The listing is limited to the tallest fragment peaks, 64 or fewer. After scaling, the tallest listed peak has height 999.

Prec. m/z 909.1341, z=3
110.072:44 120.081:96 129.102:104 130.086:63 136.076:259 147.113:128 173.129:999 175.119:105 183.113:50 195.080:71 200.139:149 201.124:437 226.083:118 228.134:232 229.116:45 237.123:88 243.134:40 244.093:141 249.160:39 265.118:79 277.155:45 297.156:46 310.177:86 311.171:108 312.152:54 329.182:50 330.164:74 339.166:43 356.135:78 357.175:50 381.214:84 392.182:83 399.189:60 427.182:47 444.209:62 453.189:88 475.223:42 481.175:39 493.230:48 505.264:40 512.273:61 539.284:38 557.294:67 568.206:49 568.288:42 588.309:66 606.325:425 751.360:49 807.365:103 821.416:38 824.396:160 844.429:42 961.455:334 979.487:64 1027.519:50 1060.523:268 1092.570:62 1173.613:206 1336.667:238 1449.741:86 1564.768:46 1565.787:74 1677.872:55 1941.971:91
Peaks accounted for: a2 (173.13); b2 (201.12); y5 (606.33); y7 (961.46); y8 (1060.52); imm(Y) (136.08); y10 (1336.67); int. NL (228.13); y9 (1173.61); y6 (824.40); int. NL-CO (200.14); int. EN (244.09); y1 (147.11); int. EN-H2O (226.08); int. NLT-H2O (311.17); y1-H2O (129.10); y6-NH3 (807.37); y15 (1941.97); int. HW(diox)P (453.19); int. TY-CO (237.12); y2 (310.18); y11 (1449.74); y3 (381.21); int. YLD (392.18); int. TY (265.12); int. HW(diox) (356.14); b3 (330.16); b5 (557.29); y1-NH3 (130.09); b4 (444.21); y13 (1677.87); int. LEN (357.18); b2-H2O (183.11); int. NLT (329.18); int. TYLD (493.23); b4-NH3 (427.18); int. PQA (297.16); y12 (1564.77); int. YL (277.16); imm(H) (110.07); int. LEN-H2O (339.17); int. LVHW(diox) (568.29); int. LE (243.13); int. YLDL (505.26); int. YL-CO (249.16); b5-H2O (539.28)
Leading candidate: SLENLNLTYLDLYLVHW(diox)PQAYK, probability 0.90
Mods: dioxidation on W17
Chemical formula: C128H189N29O37
Calculated monoisotopic mass: 2724.3799 Da
Precursor mass error: +0.2 ppm
Matched intensity: 85%
Bonds covered: 17 of 21
Observed mass: 2724.380 Da
Residues the ladder does not order: S1-L2, N6-L7, T8-Y9, P18-Q19

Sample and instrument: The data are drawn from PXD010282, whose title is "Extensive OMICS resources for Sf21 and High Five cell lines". Species listed for the study: Spodoptera frugiperda and Trichoplusia ni. Experimental condition: strain: Sf21; material: cells; extract: tryptic peptides, high pH reversed-phase prefractionated; method: MaxQuant Andromeda peak list, HCD FTMS. Digested with trypsin. Peaks come from MaxQuant's processed lists, in which most multiply charged fragments are given as 1+.